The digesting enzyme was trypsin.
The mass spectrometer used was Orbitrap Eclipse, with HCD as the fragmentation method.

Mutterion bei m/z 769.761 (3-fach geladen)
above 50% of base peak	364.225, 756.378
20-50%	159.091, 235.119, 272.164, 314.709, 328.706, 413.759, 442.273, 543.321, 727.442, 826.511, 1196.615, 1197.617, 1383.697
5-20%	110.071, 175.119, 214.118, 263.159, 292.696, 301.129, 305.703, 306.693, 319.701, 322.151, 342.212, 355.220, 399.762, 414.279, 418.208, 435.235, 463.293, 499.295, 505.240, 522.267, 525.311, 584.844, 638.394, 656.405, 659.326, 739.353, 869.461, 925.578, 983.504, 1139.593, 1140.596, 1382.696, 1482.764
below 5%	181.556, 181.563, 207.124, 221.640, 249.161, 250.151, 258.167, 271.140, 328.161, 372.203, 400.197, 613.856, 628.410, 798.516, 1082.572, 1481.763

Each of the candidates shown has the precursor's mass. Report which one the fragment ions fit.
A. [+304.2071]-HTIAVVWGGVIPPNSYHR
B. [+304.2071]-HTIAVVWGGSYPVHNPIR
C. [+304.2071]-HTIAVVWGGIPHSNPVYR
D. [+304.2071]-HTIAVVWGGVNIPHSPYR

D, peptide [+304.2071]-HTIAVVWGGVNIPHSPYR. Matched ions (b and y): 20 for A, 21 for B, 19 for C and 25 for D.

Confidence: 99%
Identified fragments: 364.225 (b4^2), 756.378 (y6), 727.442 (b4), 1197.617 (y11 isotope), 543.321 (b2), 826.511 (b5), 328.706 (b3^2), 1196.615 (y11), 235.119 (internal PH), 272.164 (b2^2), 413.759 (b5^2), 159.091 (Imm-W), 442.273 (b1), 656.405 (b3), 522.267 (y4), 925.578 (b6), 1382.696 (y12), 983.504 (y8), 435.235 (y3), 319.701 (b3-H2O^2), 263.159 (b2-H2O^2), 1140.596 (y10 isotope), 525.311 (b2-H2O), 739.353 (y6-NH3), 1139.593 (y10), 463.293 (b6^2), 659.326 (y5), 175.119 (y1), 418.208 (y3-NH3), 322.151 (internal PHS), 355.220 (b4-H2O^2), 505.240 (y4-NH3), 301.129 (internal WGG), 869.461 (y7), 584.844 (b8^2), 638.394 (b3-H2O), 214.118 (internal VN), 414.279 (a1), 110.071 (Imm-H), 221.640 (b1^2), 798.516 (a5), 628.410 (a3), 1481.763 (y13), 207.124 (internal PH-CO), 328.161 (internal GGVN), 400.197 (internal VWGG), 271.140 (internal GVN), 1082.572 (y9)